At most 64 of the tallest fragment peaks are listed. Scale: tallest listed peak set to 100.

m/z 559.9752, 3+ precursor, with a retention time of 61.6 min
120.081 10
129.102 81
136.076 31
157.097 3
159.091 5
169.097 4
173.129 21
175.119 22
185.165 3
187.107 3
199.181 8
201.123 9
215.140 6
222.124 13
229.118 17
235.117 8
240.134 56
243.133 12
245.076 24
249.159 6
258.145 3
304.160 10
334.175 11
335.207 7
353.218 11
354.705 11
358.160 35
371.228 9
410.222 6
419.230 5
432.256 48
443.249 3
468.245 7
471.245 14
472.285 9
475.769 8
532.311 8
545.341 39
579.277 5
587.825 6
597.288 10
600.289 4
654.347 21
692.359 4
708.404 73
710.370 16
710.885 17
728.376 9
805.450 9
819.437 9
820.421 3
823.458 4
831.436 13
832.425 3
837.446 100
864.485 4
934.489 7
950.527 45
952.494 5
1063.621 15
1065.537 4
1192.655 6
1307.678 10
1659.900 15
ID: EKIDELLEYIKER (confidence 0.99)
Modified residues: none
Calculated mass: 1676.8985 Da
Matched intensity: 75%
Bonds covered: 11 of 12
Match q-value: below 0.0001
Protein: Structural maintenance of chromosomes protein (SMACR_01999, A0A8S8ZS30)
Position in protein: 187-199
Protein's organism: Sordaria macrospora
Neutral mass: 1676.904 Da
Order taken from the database: E1-K2
Fragment ions:
imm Y 136.076
y1 175.119
internal-ID-CO 201.123
internal-EL-CO 215.140
internal-ID 229.118
b4-NH3²⁺ 235.117
b2-H2O 240.134
internal-EL 243.133
internal-DE 245.076
b2 258.145
y2 304.160
b3-H2O 353.218
y5²⁺ 354.705
internal-IDE 358.160
b3 371.228
y6-H2O²⁺ 410.222
y6²⁺ 419.230
y3 432.256
b4-H2O 468.245
internal-IDEL 471.245
y7²⁺ 475.769
y8²⁺ 532.311
y4 545.341
y9-H2O²⁺ 587.825
b5-H2O 597.288
y10²⁺ 654.347
y5 708.404
b6-H2O 710.370
y11²⁺ 710.885
b6 728.376
y6-H2O 819.437
y6-NH3 820.421
b7-H2O 823.458
y6 837.446
y7 950.527
b8-H2O 952.494
y8 1063.621
y9 1192.655
y10 1307.678

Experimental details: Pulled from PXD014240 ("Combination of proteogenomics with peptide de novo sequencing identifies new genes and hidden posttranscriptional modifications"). Source species: Sordaria macrospora. Conditions of this sample: strain: R19027 (wild type); genotype: wild type; genome: PRJNA391581; material: mycelium; time: 7 days; medium: BMM liquid medium; method: trypsin digestion, pH 8. Proteolysis: trypsin.